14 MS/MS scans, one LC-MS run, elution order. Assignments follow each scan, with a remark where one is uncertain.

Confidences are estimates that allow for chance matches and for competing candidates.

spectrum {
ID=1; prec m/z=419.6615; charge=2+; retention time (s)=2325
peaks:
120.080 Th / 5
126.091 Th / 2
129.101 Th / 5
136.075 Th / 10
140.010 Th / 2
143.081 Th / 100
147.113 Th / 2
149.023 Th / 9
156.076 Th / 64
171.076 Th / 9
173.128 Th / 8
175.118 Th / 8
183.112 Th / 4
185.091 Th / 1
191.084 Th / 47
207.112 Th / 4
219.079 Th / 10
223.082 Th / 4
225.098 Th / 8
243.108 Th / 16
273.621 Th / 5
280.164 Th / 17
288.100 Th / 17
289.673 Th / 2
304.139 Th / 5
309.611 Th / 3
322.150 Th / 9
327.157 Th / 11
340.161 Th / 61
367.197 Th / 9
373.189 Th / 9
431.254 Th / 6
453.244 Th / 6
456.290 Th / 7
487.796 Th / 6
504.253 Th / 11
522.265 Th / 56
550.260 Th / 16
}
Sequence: SMS[Phospho]LPSH
Confidence: 0.99
Assigned peaks: 156.076 (y1); 185.091 (PS internal); 191.084 (a2); 219.079 (b2); 225.098 (y2-18); 243.108 (y2); 288.100 (b3-98); 322.150 (y3-18); 327.157 (y6-98(2+)); 340.161 (y3); 453.244 (y4); 522.265 (y5-98)

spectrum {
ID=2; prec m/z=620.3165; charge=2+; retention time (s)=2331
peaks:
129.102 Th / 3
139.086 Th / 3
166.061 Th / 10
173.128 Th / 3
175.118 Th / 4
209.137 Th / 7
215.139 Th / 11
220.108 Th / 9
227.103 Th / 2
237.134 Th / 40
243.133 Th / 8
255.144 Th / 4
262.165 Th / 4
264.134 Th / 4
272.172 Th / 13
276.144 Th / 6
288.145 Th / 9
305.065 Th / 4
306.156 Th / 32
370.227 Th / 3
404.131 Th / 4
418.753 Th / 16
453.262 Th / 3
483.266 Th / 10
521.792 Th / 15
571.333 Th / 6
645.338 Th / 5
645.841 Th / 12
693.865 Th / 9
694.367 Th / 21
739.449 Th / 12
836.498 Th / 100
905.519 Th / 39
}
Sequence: VHS[Phospho]PPASLVPR
Confidence: 0.99
Assigned peaks: 175.118 (y1); 209.137 (a2); 237.134 (b2); 255.144 (y2-17); 272.172 (y2); 305.065 (HS[Phospho] internal); 306.156 (b3-98); 370.227 (y7(2+)); 404.131 (b3); 418.753 (y8(2+)); 453.262 (y9-98(2+)); 521.792 (y10-98(2+)); 571.333 (p-98(2+)); 739.449 (y7); 836.498 (y8); 905.519 (y9-98)

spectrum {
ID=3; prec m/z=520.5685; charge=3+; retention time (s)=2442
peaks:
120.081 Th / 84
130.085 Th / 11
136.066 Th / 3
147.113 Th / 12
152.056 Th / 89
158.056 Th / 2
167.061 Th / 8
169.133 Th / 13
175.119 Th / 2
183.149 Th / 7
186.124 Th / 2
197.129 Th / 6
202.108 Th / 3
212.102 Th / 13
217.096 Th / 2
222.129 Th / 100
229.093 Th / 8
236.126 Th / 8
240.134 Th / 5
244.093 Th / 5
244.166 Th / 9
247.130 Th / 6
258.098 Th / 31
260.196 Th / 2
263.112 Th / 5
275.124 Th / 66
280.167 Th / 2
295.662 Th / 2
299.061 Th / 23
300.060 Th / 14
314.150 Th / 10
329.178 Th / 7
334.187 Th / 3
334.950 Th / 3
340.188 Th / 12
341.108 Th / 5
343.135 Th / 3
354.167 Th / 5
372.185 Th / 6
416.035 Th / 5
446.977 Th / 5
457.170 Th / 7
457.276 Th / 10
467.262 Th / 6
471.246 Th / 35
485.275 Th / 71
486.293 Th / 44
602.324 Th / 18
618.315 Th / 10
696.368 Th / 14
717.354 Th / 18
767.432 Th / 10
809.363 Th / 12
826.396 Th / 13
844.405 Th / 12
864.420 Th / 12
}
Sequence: HHPVFSS[Phospho]SDPLEK
Confidence: 0.35
Other contenders: HHPVFSSS[Phospho]DPLEK, probability 0.35; HHPVFS[Phospho]SSDPLEK, probability 0.25
Assigned peaks under the best match: 120.081 (immonium F); 130.085 (y1-17); 147.113 (y1); 236.126 (b4(2+)); 247.130 (a2); 275.124 (b2); 334.187 (HPV internal); 340.188 (PLE internal); 354.167 (b3-18); 471.246 (b4); 486.293 (y4); 618.315 (b5); 844.405 (y8-98)
Further peaks fit a co-eluting peptide: KGEGLPNFDNNNIK (3+, m/z 520.60): 186.124 (b2); 260.196 (y2); 372.185 (b4); 485.275 (b5); 602.324 (y5); 696.368 (b7); 717.354 (y6); 864.420 (y7)

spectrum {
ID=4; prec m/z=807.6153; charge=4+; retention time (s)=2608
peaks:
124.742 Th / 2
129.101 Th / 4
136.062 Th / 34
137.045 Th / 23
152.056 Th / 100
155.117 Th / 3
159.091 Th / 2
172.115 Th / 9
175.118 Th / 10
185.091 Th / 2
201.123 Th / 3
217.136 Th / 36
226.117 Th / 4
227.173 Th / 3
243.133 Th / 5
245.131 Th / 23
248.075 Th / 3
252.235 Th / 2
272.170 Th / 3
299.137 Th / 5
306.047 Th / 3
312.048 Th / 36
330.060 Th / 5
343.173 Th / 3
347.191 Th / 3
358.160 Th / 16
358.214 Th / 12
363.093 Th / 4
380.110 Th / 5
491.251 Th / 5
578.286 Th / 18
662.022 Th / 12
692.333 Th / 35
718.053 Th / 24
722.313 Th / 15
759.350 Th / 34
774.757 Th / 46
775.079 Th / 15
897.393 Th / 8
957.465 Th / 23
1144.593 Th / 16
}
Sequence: MLLAAGSAASGNNHRDDDTAS[Phospho]VTSLNSSATGR
Confidence: 0.15
Other contenders: MLLAAGSAASGNNHRDDDTASVT[Phospho]SLNSSATGR, probability 0.15; MLLAAGSAASGNNHRDDDTASVTS[Phospho]LNSSATGR, probability 0.10; MLLAAGS[Phospho]AASGNNHRDDDTASVTSLNSSATGR, probability 0.05; anything else, probability 0.55
Assigned peaks under the best match: 175.118 (y1); 217.136 (a2); 245.131 (b2); 358.214 (b3); 491.251 (y5); 578.286 (y6); 692.333 (y7)

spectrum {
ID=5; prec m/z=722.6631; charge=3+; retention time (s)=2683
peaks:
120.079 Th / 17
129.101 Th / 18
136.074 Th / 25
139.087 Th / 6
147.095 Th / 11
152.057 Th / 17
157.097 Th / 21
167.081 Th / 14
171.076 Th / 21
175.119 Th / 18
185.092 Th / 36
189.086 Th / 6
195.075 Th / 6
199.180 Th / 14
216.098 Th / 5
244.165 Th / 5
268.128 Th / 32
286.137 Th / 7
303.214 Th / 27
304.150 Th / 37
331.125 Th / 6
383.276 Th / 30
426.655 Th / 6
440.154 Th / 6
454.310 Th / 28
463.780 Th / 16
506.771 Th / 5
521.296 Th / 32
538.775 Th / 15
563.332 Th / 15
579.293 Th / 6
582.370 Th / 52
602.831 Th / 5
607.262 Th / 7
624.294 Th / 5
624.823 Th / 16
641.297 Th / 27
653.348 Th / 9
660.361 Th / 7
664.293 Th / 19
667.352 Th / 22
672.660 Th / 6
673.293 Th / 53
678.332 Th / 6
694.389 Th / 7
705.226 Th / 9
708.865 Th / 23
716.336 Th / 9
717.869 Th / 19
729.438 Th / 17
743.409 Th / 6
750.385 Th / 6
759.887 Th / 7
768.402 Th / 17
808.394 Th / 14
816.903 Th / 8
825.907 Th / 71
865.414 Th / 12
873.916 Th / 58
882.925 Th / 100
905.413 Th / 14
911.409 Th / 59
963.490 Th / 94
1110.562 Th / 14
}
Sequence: RIIAQFS[Phospho]KDYETTDNPST
Confidence: 0.99
Assigned peaks: 120.079 (immonium F); 136.074 (immonium Y); 157.097 (PS-28 internal); 167.081 (PS-18 internal); 185.092 (PS internal); 189.086 (y2-18); 286.137 (y3-18); 304.150 (y3); 331.125 (TDN internal); 383.276 (b3); 454.310 (b4); 463.780 (b8-98(2+)); 521.296 (b9-98(2+)); 582.370 (b5); 602.831 (b10-98(2+)); 667.352 (b11-98(2+)); 716.336 (b11(2+)); 717.869 (b12-98(2+)); 729.438 (b6); 768.402 (b13-98(2+)); 825.907 (b14-98(2+)); 882.925 (b15-98(2+))

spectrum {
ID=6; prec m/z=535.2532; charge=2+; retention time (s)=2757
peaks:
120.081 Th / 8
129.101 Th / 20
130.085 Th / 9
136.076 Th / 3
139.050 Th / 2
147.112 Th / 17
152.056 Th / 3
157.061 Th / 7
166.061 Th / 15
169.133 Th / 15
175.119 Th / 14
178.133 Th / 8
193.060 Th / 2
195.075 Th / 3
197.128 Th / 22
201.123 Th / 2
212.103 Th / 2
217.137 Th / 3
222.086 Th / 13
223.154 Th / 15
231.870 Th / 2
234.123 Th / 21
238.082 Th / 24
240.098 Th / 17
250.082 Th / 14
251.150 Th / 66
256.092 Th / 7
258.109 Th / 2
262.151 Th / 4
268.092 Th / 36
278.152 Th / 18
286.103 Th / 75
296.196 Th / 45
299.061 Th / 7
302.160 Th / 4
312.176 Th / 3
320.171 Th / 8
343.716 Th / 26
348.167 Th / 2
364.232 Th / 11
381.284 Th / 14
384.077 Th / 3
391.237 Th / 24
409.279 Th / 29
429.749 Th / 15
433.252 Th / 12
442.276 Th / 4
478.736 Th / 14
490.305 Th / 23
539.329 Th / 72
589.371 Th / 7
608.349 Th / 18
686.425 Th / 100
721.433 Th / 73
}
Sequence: SS[Phospho]EPVVIMK
Confidence: 0.60
Other contenders: S[Phospho]SEPVVIMK, probability 0.35
Assigned peaks under the best match: 129.101 (y1-18); 130.085 (y1-17); 147.112 (y1); 157.061 (b2-98); 278.152 (y2); 286.103 (b3-98); 296.196 (PVV internal); 343.716 (y6(2+)); 384.077 (b3); 391.237 (y3); 409.279 (PVVI internal); 490.305 (y4); 589.371 (y5); 686.425 (y6)

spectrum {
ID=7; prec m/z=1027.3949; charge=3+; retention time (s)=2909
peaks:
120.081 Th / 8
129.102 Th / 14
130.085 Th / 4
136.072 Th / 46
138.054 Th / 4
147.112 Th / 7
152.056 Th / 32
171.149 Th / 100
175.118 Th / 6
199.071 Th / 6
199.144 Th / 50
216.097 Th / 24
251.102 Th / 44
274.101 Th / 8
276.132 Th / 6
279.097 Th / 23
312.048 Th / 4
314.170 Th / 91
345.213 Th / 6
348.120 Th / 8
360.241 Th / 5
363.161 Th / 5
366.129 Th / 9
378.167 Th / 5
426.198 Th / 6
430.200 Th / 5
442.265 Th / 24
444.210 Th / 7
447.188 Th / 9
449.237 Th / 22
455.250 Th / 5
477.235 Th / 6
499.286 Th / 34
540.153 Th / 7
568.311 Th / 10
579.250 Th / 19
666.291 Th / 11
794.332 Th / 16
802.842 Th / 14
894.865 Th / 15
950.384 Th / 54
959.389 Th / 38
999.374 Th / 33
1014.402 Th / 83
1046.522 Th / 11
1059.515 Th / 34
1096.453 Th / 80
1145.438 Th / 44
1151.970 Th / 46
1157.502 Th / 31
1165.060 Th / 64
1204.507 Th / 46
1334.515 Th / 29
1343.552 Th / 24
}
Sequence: VVDYSQFQES[Phospho]DDADEDYGRDS[Phospho]GPPTK
Confidence: 0.55
Other contenders: VVDYS[Phospho]QFQESDDADEDYGRDS[Phospho]GPPTK, probability 0.25; anything else, probability 0.20
Assigned peaks under the best match: 120.081 (immonium F); 129.102 (y1-18); 130.085 (y1-17); 147.112 (y1); 171.149 (a2); 199.144 (b2); 314.170 (b3); 345.213 (y3); 348.120 (DYS-18 internal); 366.129 (DYS internal); 378.167 (VDY internal); 442.265 (y4); 449.237 (a4); 477.235 (b4); 499.286 (y5); 568.311 (y6-98); 579.250 (y10(2+)); 666.291 (y6); 802.842 (y15-98(2+)); 1059.515 (y10-98); 1157.502 (y10)

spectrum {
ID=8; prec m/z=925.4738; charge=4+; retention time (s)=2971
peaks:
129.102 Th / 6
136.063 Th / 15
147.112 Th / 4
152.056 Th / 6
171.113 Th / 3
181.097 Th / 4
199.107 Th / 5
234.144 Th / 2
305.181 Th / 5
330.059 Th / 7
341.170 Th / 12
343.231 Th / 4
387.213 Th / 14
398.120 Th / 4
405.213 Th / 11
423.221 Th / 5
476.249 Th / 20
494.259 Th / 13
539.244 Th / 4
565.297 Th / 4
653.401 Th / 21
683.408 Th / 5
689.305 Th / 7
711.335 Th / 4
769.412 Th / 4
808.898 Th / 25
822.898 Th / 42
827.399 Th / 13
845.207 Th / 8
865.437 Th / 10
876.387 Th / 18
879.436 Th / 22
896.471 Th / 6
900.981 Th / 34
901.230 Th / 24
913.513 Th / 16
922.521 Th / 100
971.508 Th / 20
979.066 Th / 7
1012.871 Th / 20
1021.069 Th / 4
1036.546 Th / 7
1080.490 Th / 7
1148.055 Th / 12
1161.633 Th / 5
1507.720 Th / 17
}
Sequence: [Gln->pyro-Glu]-QLPTAAPDKTEVTGDHIPTPQDLPQRKPS[Phospho]LVASK
Confidence: 0.90
Assigned peaks: 129.102 (y1-18); 147.112 (y1); 171.113 (VA internal); 181.097 (PT-18 internal); 199.107 (PT internal); 234.144 (y2); 305.181 (y3); 405.213 (b4-18); 423.221 (b4); 476.249 (b5-18); 494.259 (b5); 539.244 (PTPQD internal); 565.297 (b6); 653.401 (y12-98(2+)); 683.408 (y7-98); 822.898 (b16(2+)); 879.436 (b17(2+)); 900.981 (p-98(4+)); 901.230 (p-98(4+) M+1); 922.521 (y17-98(2+)); 971.508 (y17(2+)); 979.066 (y18-98(2+)); 1507.720 (b15)

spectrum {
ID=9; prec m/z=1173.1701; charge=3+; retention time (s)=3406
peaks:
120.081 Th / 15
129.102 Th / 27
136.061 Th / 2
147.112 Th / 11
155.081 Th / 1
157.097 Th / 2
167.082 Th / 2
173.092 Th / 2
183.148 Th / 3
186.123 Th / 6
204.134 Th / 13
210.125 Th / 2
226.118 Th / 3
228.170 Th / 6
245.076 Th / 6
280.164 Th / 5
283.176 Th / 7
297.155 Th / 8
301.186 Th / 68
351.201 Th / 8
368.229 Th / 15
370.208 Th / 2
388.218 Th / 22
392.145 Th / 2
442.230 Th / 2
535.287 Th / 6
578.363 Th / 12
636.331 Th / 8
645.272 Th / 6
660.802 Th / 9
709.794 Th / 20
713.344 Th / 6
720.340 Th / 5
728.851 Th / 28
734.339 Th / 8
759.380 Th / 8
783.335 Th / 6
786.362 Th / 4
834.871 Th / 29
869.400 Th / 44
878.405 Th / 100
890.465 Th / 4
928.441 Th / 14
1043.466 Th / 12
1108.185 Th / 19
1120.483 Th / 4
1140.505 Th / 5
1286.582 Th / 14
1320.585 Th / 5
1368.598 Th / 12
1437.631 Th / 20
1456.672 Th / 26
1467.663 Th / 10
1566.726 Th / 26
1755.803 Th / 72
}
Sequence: VKAS[Phospho]PIT[Phospho]NDGEDEFVPSDGLDKDEYTFSPGK
Confidence: 0.99
Assigned peaks: 120.081 (immonium F); 129.102 (y1-18); 147.112 (y1); 155.081 (PG internal); 186.123 (y2-18); 204.134 (y2); 228.170 (b2); 245.076 (ED internal); 283.176 (y3-18); 301.186 (y3); 368.229 (b4-98); 370.208 (y4-18); 388.218 (y4); 392.145 (DEF internal); 535.287 (y5); 578.363 (b6-98); 636.331 (y6); 645.272 (b12-98(2+)); 709.794 (b13-98(2+)); 720.340 (y13-17(2+)); 728.851 (y13(2+)); 759.380 (b7-98); 783.335 (b14-98(2+)); 786.362 (y14(2+)); 869.400 (y16-18(2+)); 878.405 (y16(2+)); 928.441 (y8); 1043.466 (y9); 1140.505 (p-98(3+)); 1286.582 (y11); 1755.803 (y16)

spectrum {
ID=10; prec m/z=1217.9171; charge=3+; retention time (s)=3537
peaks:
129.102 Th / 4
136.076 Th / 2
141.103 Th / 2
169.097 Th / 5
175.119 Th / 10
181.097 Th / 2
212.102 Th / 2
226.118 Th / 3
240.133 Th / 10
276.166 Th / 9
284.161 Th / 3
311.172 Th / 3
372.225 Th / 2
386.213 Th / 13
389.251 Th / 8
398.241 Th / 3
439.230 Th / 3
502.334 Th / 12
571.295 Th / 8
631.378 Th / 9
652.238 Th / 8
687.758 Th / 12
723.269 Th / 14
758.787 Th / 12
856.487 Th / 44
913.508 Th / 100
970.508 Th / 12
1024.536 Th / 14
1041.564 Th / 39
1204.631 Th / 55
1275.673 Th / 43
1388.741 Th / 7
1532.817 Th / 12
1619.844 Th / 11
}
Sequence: KS[Phospho]SLTQSNTSLGSDSTLSSASGSLAYQGPGAELLTR
Confidence: 0.10
Other contenders: KSS[Phospho]LTQSNTSLGSDSTLSSASGSLAYQGPGAELLTR, probability 0.10; KSSLTQS[Phospho]NTSLGSDSTLSSASGSLAYQGPGAELLTR, probability 0.10; KSSLTQSNTS[Phospho]LGSDSTLSSASGSLAYQGPGAELLTR, probability 0.10; anything else, probability 0.60
Assigned peaks under the best match: 136.076 (immonium Y); 175.119 (y1); 212.102 (GPG internal); 226.118 (PGA internal); 276.166 (y2); 372.225 (y3-17); 389.251 (y3); 398.241 (b4-98); 502.334 (y4); 631.378 (y5); 856.487 (y8); 913.508 (y9); 1024.536 (y10-17); 1041.564 (y10); 1204.631 (y11); 1275.673 (y12); 1388.741 (y13); 1532.817 (y15); 1619.844 (y16)

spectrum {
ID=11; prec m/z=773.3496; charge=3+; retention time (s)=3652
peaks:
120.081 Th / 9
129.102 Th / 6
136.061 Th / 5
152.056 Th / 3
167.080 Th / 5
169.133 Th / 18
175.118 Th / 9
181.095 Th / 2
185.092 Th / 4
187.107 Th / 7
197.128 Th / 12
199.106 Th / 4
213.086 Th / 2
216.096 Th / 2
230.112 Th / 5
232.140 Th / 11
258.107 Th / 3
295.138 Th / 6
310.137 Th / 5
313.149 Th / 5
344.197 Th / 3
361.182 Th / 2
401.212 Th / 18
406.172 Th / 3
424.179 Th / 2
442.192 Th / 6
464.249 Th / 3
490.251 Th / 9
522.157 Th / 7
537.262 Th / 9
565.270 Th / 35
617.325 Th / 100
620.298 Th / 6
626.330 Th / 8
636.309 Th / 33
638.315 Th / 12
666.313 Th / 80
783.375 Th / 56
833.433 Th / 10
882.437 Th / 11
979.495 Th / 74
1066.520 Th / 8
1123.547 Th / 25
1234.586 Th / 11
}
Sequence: SSS[Phospho]PTLTPSQEGSPVFAGFEGR
Confidence: 0.50
Other contenders: SS[Phospho]SPTLTPSQEGSPVFAGFEGR, probability 0.20; S[Phospho]SSPTLTPSQEGSPVFAGFEGR, probability 0.15; SSSPTLT[Phospho]PSQEGSPVFAGFEGR, probability 0.05
Assigned peaks under the best match: 120.081 (immonium F); 167.080 (PS-18 internal); 169.133 (PV-28 internal); 175.118 (y1); 181.095 (y3(2+)); 185.092 (PS internal); 197.128 (PV internal); 199.106 (PT internal); 216.096 (SQ internal); 230.112 (QE-28 internal); 232.140 (y2); 258.107 (QE internal); 295.138 (PSQ-18 internal); 313.149 (PSQ internal); 344.197 (PVF internal); 361.182 (y3); 442.192 (b5-98); 490.251 (y9(2+)); 522.157 (b5-18); 565.270 (y5); 636.309 (y6); 783.375 (y7); 882.437 (y8); 979.495 (y9); 1066.520 (y10); 1123.547 (y11); 1234.586 (y12-18)

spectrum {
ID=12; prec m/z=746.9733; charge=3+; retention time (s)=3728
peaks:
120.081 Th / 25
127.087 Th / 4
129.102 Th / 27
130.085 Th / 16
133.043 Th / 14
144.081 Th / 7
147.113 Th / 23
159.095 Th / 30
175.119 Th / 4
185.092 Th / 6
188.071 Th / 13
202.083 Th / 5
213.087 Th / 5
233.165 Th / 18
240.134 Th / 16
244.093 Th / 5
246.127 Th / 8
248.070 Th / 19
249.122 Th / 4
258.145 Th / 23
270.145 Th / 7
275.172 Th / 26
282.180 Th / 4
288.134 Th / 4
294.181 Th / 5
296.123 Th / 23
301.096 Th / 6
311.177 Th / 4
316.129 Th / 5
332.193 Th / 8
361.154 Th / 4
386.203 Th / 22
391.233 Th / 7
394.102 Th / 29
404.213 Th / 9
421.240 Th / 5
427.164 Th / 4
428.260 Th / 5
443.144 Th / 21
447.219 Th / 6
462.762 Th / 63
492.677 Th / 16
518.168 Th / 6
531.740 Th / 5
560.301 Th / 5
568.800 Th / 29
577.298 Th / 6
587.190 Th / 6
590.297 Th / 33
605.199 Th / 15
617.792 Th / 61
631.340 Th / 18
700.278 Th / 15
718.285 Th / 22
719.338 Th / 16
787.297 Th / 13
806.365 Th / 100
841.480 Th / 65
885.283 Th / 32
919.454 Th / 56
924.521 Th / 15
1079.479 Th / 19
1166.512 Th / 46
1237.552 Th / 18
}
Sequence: SNSC[Carbamidomethyl]S[Phospho]SISVASC[Carbamidomethyl]ISEWEQK
Confidence: 0.40
Other contenders: SNS[Phospho]C[Carbamidomethyl]SSISVASC[Carbamidomethyl]ISEWEQK, probability 0.30; SNSC[Carbamidomethyl]SS[Phospho]ISVASC[Carbamidomethyl]ISEWEQK, probability 0.20
Assigned peaks under the best match: 129.102 (y1-18); 130.085 (y1-17); 133.043 (immonium C(cam)); 147.113 (y1); 202.083 (b2); 248.070 (SC[Carbamidomethyl] internal); 258.145 (y2-17); 275.172 (y2); 288.134 (EW-28 internal); 316.129 (EW internal); 361.154 (SC[Carbamidomethyl]I internal); 386.203 (y3-18); 404.213 (y3); 518.168 (b5-98); 531.740 (y8-17(2+)); 590.297 (y4); 605.199 (b6-98); 718.285 (b7-98); 719.338 (y5); 806.365 (y6); 885.283 (b8-18); 919.454 (y7); 1079.479 (y8); 1166.512 (y9); 1237.552 (y10)

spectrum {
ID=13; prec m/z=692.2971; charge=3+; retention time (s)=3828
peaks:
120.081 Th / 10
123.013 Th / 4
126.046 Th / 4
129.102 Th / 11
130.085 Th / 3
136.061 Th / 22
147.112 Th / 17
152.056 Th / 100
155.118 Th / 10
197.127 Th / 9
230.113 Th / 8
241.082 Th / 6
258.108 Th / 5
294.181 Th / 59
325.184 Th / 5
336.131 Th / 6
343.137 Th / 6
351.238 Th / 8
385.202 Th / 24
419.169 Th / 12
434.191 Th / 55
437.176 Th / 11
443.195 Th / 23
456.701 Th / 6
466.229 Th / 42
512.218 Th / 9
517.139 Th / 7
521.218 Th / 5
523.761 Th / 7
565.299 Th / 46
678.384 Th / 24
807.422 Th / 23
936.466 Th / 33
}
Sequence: ESHT[Phospho]PVS[Phospho]IQEEIVGDFK
Confidence: 0.50
Other contenders: ES[Phospho]HTPVS[Phospho]IQEEIVGDFK, probability 0.35; ES[Phospho]HT[Phospho]PVSIQEEIVGDFK, probability 0.15
Assigned peaks under the best match: 120.081 (immonium F); 129.102 (y1-18); 130.085 (y1-17); 147.112 (y1); 197.127 (PV internal); 230.113 (QE-28 internal); 258.108 (QE internal); 294.181 (y2); 336.131 (b3-18); 437.176 (b4-98); 466.229 (y4); 517.139 (b4-18); 521.218 (b9-98(2+)); 523.761 (y9-18(2+)); 565.299 (y5); 678.384 (y6); 807.422 (y7); 936.466 (y8)

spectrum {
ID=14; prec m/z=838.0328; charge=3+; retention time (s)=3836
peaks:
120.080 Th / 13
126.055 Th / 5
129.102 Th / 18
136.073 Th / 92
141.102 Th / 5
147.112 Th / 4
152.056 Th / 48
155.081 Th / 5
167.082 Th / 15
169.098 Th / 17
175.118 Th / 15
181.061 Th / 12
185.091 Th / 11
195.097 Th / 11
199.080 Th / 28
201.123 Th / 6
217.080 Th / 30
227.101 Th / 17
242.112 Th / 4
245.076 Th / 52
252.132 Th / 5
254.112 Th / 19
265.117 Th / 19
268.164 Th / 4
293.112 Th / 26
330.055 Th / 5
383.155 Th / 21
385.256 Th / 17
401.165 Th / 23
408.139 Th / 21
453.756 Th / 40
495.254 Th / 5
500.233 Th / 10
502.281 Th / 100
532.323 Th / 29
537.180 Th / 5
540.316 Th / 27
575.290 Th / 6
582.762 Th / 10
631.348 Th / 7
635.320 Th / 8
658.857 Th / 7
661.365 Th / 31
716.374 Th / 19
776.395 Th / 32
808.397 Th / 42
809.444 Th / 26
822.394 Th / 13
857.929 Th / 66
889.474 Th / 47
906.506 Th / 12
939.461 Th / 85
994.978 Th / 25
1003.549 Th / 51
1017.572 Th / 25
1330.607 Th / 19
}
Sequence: DEYEYVS[Phospho]DDGELKIDEFPIR
Confidence: 0.99
Assigned peaks: 120.080 (immonium F); 136.073 (immonium Y); 175.118 (y1); 217.080 (a2); 245.076 (b2); 265.117 (EY-28 internal); 293.112 (EY internal); 385.256 (y3); 408.139 (b3); 532.323 (y4); 537.180 (b4); 658.857 (y11(2+)); 661.365 (y5); 716.374 (y12(2+)); 776.395 (y6); 808.397 (y14-98(2+)); 857.929 (y15-98(2+)); 889.474 (y7); 939.461 (y16-98(2+)); 1017.572 (y8)

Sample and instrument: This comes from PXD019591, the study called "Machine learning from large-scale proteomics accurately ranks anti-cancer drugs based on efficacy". Organism(s): Homo sapiens. Conditions of this sample: material: cancer cell line. The proteins were cleaved with trypsin. Instrument: Q Exactive Plus.